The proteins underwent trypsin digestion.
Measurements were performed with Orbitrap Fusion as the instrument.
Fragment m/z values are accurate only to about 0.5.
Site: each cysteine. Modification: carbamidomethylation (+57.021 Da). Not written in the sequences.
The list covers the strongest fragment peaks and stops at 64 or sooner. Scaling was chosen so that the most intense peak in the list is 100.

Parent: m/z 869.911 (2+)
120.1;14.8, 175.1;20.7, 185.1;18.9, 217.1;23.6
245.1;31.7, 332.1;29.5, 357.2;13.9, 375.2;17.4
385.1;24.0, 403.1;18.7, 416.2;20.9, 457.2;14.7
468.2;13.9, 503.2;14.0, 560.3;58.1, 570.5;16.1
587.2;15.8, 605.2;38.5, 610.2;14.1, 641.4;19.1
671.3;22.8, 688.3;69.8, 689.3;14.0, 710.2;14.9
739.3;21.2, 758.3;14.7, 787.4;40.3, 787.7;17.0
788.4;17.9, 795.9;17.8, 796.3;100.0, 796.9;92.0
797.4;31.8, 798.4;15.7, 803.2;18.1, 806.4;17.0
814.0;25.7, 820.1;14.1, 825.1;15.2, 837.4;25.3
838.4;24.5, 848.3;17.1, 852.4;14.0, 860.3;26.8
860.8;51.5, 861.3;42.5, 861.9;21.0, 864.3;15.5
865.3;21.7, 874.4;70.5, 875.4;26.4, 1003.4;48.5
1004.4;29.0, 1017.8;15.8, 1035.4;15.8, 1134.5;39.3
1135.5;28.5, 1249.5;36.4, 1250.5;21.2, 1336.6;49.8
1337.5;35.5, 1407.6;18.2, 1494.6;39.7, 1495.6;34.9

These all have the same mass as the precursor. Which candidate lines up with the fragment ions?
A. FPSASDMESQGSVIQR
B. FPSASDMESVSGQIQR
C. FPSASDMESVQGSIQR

C, FPSASDMESVQGSIQR. Count of matched b and y ions: 16 for A, 17 for B and 19 for C.

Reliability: 0.99
Annotation: 175.1 = y1 | 217.1 = a2 | 245.1 = b2 | 332.1 = b3 | 375.2 = a4 | 385.1 = b4-H2O | 403.1 = b4 | 416.2 = y3 | 503.2 = y4 | 560.3 = y5 | 587.2 = b6-H2O | 605.2 = b6 | 671.3 = y6-NH3 | 688.3 = y6 | 689.3 = y6 iso1 | 787.4 = y7 | 796.3 = y15++ | 860.8 = precursor-H2O++ | 865.3 = b8 | 874.4 = y8 | 875.4 = y8 iso1 | 1003.4 = y9 | 1004.4 = y9 iso1 | 1134.5 = y10 | 1135.5 = y10 iso1 | 1249.5 = y11 | 1250.5 = y11 iso1 | 1336.6 = y12 | 1337.5 = y12 iso1 | 1407.6 = y13 | 1494.6 = y14 | 1495.6 = y14 iso1